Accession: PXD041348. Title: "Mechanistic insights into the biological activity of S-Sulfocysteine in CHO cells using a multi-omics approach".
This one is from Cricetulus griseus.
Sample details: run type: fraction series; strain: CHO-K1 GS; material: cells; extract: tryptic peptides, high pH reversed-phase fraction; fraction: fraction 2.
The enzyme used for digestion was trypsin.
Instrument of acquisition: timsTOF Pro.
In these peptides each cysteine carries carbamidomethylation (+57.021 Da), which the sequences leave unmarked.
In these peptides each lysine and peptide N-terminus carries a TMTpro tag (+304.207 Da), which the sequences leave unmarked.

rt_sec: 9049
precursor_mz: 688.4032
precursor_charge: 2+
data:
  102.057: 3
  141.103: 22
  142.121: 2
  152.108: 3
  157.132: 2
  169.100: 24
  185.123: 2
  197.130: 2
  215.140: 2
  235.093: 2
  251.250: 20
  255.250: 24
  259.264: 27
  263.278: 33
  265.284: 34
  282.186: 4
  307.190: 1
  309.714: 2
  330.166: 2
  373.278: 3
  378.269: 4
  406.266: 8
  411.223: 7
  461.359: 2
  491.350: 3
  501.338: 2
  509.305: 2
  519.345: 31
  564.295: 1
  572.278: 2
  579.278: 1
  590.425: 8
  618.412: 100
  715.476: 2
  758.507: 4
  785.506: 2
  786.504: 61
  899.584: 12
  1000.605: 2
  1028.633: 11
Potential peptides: {"TLVPALELTD": 0.99}
Mods: only the fixed ones
Theoretical neutral mass: 1374.7931 Da
Precursor mass error: -0.9 ppm
Bonds covered: 8 of 9
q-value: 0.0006
Neutral mass: 1374.792 Da
Peptide ends: one end was not made by the enzyme
Residues the ladder does not order: T9-D10
Fragment matches: 197.130 [int. VP] | 215.140 [int. LT] | 235.093 [y2] | 330.166 [y3-18] | 378.269 [a1] | 406.266 [b1] | 411.223 [int. PALE] | 491.350 [a2] | 501.338 [b2-18] | 519.345 [b2] | 590.425 [a3] | 618.412 [b3] | 715.476 [b4] | 758.507 [a5] | 786.504 [b5] | 899.584 [b6] | 1028.633 [b7]